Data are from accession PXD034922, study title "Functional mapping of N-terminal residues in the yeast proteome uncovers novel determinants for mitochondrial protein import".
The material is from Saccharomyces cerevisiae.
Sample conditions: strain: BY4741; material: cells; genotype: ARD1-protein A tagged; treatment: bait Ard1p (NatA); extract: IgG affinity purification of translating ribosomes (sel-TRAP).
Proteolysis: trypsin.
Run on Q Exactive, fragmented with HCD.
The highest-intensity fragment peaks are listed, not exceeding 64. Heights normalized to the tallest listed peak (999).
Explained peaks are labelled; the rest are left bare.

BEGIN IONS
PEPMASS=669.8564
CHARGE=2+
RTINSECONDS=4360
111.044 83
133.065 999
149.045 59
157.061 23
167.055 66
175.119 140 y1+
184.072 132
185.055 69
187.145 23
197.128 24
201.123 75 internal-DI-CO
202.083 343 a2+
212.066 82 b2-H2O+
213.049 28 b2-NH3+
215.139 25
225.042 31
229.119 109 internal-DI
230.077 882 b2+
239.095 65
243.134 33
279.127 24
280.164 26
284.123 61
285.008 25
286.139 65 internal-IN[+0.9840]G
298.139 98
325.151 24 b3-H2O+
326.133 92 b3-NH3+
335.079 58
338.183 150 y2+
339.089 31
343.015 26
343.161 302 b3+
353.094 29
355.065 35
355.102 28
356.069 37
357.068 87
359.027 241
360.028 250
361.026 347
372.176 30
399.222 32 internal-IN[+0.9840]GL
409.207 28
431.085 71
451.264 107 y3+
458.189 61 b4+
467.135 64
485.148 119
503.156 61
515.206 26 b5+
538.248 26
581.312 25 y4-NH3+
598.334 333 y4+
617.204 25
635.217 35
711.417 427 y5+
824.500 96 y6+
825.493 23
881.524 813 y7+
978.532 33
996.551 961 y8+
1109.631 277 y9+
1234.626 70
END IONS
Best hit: NDIN[+0.9840]GLLFLYR
Chance of being right: 99%
Could also be: none
Elemental formula: C62H95N15O18; Monoisotopic mass: 1337.6980 Da; Mass error: +0.2 ppm; Intensity explained: 60%; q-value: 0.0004; From protein: N-terminal acetyltransferase A complex subunit NAT1 (NAT1, P12945); Observed mass: 1337.698 Da